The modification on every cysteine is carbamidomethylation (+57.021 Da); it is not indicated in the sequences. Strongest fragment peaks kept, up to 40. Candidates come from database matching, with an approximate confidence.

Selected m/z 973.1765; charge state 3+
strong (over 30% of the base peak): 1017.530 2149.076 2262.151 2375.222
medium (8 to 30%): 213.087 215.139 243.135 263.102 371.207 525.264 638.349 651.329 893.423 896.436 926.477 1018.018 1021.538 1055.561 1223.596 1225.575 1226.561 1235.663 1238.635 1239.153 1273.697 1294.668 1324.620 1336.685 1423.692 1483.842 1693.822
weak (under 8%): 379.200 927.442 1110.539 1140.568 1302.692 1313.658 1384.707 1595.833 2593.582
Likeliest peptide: ELAQTLIDGGILDELISDKLENFNTR
How sure: 0.90
Modifications: none
Chemical formula: C127H209N33O45
Precursor error: -0.1 ppm
From protein: Utrophin isoform X1 (utrn, A0AC58INB8)
Location: 1257-1282
Organism: Danio rerio
Observed mass: 2916.508 Da
Order not fixed by the main ion series: E1-L2, G9-L12, D13-L15, S17-D18, K19-E21, N22-R26
Matched peaks: 2149.076 y19 | 2262.151 y20 | 2375.222 y21 | 1017.530 y18^2 | 1223.596 y10 | 215.139 a2 | 243.135 b2 | 1336.685 y11 | 1021.538 y8 | 651.329 y5 | 525.264 b5-18 | 638.349 b6-18 | 1693.822 y14 | 1238.635 y22^2 | 1302.692 y23^2

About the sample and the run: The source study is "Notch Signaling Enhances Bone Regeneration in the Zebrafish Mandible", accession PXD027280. Source species: Danio rerio. Experimental condition: material: regenerating mandible tissue. Proteolysis: trypsin. Spectra were acquired on Q Exactive HF. The software merged each recognised isotope cluster into one peak at charge 1.